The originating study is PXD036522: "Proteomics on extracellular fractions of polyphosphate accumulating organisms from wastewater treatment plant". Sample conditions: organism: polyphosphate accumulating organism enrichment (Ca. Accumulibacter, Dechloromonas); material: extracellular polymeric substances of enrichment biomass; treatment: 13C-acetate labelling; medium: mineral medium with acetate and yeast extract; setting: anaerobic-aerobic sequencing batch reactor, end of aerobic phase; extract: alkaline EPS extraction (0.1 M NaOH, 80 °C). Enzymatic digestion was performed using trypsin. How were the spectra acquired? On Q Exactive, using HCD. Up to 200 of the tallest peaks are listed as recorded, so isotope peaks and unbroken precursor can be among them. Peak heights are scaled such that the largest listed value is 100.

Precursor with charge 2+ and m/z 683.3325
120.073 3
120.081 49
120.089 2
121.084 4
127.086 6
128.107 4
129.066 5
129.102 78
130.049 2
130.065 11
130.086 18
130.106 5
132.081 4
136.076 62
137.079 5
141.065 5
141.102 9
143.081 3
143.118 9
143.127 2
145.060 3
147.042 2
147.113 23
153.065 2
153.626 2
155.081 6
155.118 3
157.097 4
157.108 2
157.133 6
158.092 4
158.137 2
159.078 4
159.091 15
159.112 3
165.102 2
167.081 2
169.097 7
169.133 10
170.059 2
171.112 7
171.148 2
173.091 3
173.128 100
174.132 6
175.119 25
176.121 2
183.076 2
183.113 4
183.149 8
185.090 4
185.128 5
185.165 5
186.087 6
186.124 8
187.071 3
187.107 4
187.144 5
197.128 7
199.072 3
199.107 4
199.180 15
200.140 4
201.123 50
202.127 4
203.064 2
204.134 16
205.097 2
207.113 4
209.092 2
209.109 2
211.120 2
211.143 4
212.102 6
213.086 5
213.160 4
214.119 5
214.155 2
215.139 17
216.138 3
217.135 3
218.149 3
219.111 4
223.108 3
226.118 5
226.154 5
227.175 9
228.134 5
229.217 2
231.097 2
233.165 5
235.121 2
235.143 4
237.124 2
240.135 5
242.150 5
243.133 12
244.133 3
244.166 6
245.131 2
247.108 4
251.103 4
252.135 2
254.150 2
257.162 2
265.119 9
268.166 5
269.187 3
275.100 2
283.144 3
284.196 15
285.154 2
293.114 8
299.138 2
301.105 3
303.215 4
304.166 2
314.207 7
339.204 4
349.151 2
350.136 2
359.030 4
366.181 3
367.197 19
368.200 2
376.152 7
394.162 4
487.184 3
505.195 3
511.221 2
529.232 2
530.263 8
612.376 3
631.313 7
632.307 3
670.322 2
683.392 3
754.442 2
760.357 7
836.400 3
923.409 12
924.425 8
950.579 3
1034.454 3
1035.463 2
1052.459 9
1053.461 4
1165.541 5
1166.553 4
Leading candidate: SLLEYETYYGK
Confidence: firm
Competing matches: nothing close
Modified residues: none
Elemental formula: C64H92N12O21
Monoisotopic mass: 1364.6500 Da
Bond coverage: 9 of 10
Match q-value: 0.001
Measured neutral mass: 1364.650 Da
Peak assignments: {"173.128": "a2", "129.102": "y1-H2O", "136.076": "Imm-Y", "201.123": "b2", "147.113": "y1", "367.197": "y3", "130.086": "y1-NH3", "204.134": "y2", "923.409": "y7", "1052.459": "y8", "530.263": "y4", "186.124": "y2-H2O", "631.313": "y5", "760.357": "y6", "314.207": "b3", "376.152": "YET-H2O internal", "174.132": "a2 iso1", "137.079": "Imm-Y iso1", "1165.541": "y9", "394.162": "YET internal", "187.107": "y2-NH3", "1053.461": "y8 iso1", "183.113": "b2-H2O", "202.127": "b2 iso1", "1166.553": "y9 iso1", "1034.454": "y8-H2O", "836.400": "b7", "1035.463": "y8-H2O iso1", "368.200": "y3 iso1"}